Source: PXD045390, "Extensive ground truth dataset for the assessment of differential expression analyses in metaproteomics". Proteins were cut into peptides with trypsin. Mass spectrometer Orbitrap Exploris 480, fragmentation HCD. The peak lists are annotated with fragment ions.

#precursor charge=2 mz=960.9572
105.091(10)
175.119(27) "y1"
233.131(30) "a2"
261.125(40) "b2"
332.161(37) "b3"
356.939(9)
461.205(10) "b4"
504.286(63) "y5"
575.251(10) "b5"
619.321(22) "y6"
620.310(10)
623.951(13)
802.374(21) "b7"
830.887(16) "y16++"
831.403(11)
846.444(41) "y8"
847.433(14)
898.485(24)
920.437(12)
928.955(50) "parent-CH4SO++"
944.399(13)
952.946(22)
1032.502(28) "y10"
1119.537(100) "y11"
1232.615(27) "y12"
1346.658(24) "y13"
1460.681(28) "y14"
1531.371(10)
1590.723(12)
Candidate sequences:
1. M[+15.9949]LAENNLSADQVDGSGKR: 99%
Mods: oxidation on M1 | Calculated mass: 1919.9007 Da | Precursor mass error: -0.4 ppm | Matched intensity: 78% | Bonds covered: 11 of 17